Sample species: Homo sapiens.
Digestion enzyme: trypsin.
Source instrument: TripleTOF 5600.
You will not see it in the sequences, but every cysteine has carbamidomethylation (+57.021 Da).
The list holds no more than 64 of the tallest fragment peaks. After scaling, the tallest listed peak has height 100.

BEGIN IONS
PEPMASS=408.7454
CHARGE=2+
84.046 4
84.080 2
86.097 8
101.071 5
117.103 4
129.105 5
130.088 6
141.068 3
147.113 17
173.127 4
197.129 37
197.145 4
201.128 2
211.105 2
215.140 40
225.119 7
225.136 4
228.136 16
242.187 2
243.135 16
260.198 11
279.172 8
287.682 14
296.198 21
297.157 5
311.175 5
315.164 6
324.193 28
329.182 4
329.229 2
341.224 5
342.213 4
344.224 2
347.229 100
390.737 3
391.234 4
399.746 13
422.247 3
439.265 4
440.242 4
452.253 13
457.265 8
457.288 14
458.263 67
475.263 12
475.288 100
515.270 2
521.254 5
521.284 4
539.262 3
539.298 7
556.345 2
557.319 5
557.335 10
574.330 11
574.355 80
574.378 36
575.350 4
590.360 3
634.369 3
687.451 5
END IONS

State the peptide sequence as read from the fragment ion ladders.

The precursor sits at m/z 408.7454 with charge 2+, so the neutral mass is 815.476 Da.

y ladder as read from the C-terminus, with water plus a proton (19.018) as the base:
y1 147.113: +128.095 = K
y2 260.198: +113.085 = L/I
y3 347.229: +87.031 = S
y4 475.288: +128.059 = Q
y5 574.355: +99.067 = V
MH+ exceeds the last y ion by 242.13, corresponding to maybe E + L/I, or K + N; order not shown

Together the steps give [gap 242.13]VQSLK, with each open stretch written as its mass. Mass does not tell L from I, so L stands for either.

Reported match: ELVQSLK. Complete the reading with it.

EL weighs 242.127, for the gap of 242.13.
The peptide's calculated mass is 815.475 Da.

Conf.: near certain, 98%
Peak annotations:
| m/z | ion |
|---|---|
| 147.113 | y1 |
| 260.198 | y2 |
| 347.229 | y3 |
| 475.288 | y4 |
| 574.355 | y5 |
| 287.682 | y5++ |
| 344.224 | y6++ |
| 243.135 | b2 |
| 130.088 | y1-NH3 |
| 242.187 | y2-H2O |
| 458.263 | y4-NH3 |
| 556.345 | y5-H2O |
| 557.335 | y5-NH3 |
| 279.172 | y5-NH3++ |
| 324.193 | b3-H2O |
| 452.253 | b4-H2O |
| 215.140 | a2 |
| 228.136 | int VQ |
| 311.175 | int QSL-H2O |
| 329.182 | int QSL |
| 84.080 | immonium K-NH3 |
| 86.097 | immonium L/I |
| 101.071 | immonium Q |